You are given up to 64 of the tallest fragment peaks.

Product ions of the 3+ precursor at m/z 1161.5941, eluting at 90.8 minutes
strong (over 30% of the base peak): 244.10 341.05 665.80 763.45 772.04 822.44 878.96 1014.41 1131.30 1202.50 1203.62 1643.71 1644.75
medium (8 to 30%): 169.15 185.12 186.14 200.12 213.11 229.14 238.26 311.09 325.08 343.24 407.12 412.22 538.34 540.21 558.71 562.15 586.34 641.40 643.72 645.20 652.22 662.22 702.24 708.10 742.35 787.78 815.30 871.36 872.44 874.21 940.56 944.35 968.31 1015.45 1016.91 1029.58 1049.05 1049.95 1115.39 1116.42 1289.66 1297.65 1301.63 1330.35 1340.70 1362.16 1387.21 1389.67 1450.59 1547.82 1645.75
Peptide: VIQAQTTFSANPVNAAILPSASVSTAQYGGMYPK 99%
Precursor error: +1.5 ppm; Explained intensity: 58%; Bond coverage: 19 of 33; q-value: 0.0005; Protein match: Sdcbp protein (sdcbp.S, Q7ZYM5); Neutral mass: 3481.760 Da; Stretches of unproven order: V1-I2, S9-A15, A16-I17, P19-S22, A26-Q27, P33-K34
Interpreted peaks: 185.12 (a2+) | 213.11 (b2+) | 244.10 (y2+) | 341.05 (b3+) | 407.12 (y3+) | 412.22 (b4+) | 538.34 (y4+) | 540.21 (b5+) | 641.40 (b6+) | 652.22 (y6+) | 742.35 (b7+) | 772.04 (b15++) | 815.30 (y7+) | 822.44 (y16++) | 871.36 (b8-H2O+) | 872.44 (b8-H2O+ isotope) | 878.96 (y17++) | 1014.41 (y9+) | 1015.45 (y9+ isotope) | 1115.39 (y10+) | 1202.50 (y11+) | 1203.62 (y11+ isotope) | 1297.65 (y26++) | 1301.63 (y12+) | 1340.70 (b13-NH3+) | 1362.16 (y27-H2O++) | 1643.71 (y16+) | 1644.75 (y16+ isotope)

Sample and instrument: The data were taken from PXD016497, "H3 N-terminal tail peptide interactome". The sample comes from Xenopus laevis. The sample: material: egg extract; extract: biotinylated H3.3 N-terminal tail peptide pull-down, streptavidin beads. The digesting enzyme was trypsin. Spectra were acquired by HCD fragmentation; the instrument was Orbitrap Fusion. Fragment masses are of low resolution, good to about 0.5 m/z.